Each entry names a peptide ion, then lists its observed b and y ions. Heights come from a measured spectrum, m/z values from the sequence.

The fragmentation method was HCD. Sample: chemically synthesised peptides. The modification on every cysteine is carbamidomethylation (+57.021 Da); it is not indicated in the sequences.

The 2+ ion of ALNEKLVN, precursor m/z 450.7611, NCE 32
133.061	100	y1
185.128	44	b2
232.129	10	y2
299.171	10	b3
345.213	3	y3
428.214	11	b4
473.308	27	y4
602.351	24	y5
669.393	30	b6
716.394	67	y6
768.461	9	b7
829.478	4	y7

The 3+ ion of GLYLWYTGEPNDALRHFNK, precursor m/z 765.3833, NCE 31
147.113	6	y1
171.113	9	b2
261.156	16	y2
334.176	100	b3
408.224	8	y3
447.260	17	b4
545.283	7	y4
557.791	1	y9^2+
606.318	51	y10^2+
633.340	10	b5
670.839	6	y11^2+
699.350	34	y12^2+
701.384	7	y5
749.873	59	y13^2+
796.403	3	b6
814.468	4	y6
831.405	92	y14^2+
885.505	15	y7
897.451	1	b7
924.445	72	y15^2+
980.987	21	y16^2+
1000.532	4	y8
1062.519	6	y17^2+
1083.515	4	b9
1114.575	3	y9
1211.628	38	y10
1397.692	6	y12
1498.740	4	y13

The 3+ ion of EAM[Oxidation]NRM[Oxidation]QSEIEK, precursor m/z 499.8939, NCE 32
147.113	74	y1
276.155	39	y2
389.239	39	y3
518.282	41	y4
518.758	49	y8^2+
575.780	100	y9^2+
605.314	80	y5
649.297	57	y10^2+
684.816	23	y11^2+
733.373	26	y6
880.408	20	y7

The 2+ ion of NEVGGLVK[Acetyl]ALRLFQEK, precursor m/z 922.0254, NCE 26
147.113	7	y1
244.093	50	b2
276.155	18	y2
343.161	20	b3
404.214	16	y3
551.282	9	y4
570.288	7	b6
590.346	5	b11^2+
637.385	4	y10^2+
664.366	14	y5
669.357	5	b7
722.438	15	y12^2+
750.948	46	y13^2+
800.483	100	y14^2+
820.468	21	y6
848.973	21	b15^2+
865.004	16	y15^2+
933.552	20	y7
1004.589	34	y8
1174.694	48	y9
1179.684	15	b11
1273.763	31	y10
1292.769	16	b12
1439.837	27	b13
1443.868	8	y12
1500.890	44	y13
1567.896	14	b14
1599.958	7	y14

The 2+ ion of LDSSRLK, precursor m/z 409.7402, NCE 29
147.113	10	y1
229.118	22	b2
295.685	15	y5^2+
353.198	14	y6^2+
503.330	12	y4
559.283	7	b5
590.362	89	y5
705.389	100	y6

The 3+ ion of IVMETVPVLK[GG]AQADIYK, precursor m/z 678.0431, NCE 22
147.113	1	y1
213.160	49	b2
310.176	2	y2
344.200	3	b3
423.260	1	y3
473.243	3	b4
525.783	5	y8^2+
538.287	1	y4
574.291	2	b5
582.325	6	y9^2+
609.324	3	y5
673.359	5	b6
680.385	42	y11^2+
729.919	8	y12^2+
737.383	4	y6
770.412	1	b7
780.443	14	y13^2+
808.420	9	y7
844.965	21	y14^2+
910.485	100	y15^2+
960.019	8	y16^2+
1050.558	4	y8
1163.642	2	y9
1359.763	12	y11

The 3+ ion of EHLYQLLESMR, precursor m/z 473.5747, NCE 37
175.119	46	y1
267.109	53	b2
306.159	9	y2
336.161	2	b5^2+
380.193	70	b3
393.191	48	y3
522.234	100	y4
543.256	25	b4
635.318	51	y5
671.315	35	b5
748.402	10	y6
784.399	10	b6

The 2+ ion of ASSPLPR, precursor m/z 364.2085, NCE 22
159.076	14	b2
175.119	5	y1
241.658	91	y4^2+
246.108	3	b3
272.172	21	y2
285.174	65	y5^2+
328.690	1	y6^2+
385.256	21	y3
482.309	100	y4
569.341	46	y5
656.373	9	y6

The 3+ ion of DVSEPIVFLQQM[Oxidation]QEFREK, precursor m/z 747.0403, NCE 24
215.103	35	b2
302.135	7	b3
431.177	4	b4
676.835	2	y10^2+
750.369	7	y11^2+
799.903	8	y12^2+
856.445	4	y13^2+
904.972	100	y14^2+
969.493	9	y15^2+
1013.009	88	y16^2+
1239.579	1	y9

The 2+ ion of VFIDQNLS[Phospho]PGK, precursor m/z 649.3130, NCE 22
147.113	4	y1
204.134	3	y2
247.144	81	b2
301.187	31	y3
360.228	13	b3
468.185	24	y4
475.255	10	b4
526.245	31	y9^2+
581.269	7	y5
599.779	25	y10^2+
603.314	6	b5
695.312	12	y6
717.357	5	b6
823.371	10	y7
830.441	10	b7
938.398	66	y8
1051.482	100	y9
1198.550	6	y10

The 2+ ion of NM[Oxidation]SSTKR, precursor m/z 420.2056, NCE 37
175.119	52	y1
246.150	2	y4^2+
262.086	17	b2
289.666	6	y5^2+
303.214	10	y2
363.184	3	y6^2+
404.262	18	y3
491.294	45	y4
578.326	100	y5
725.361	5	y6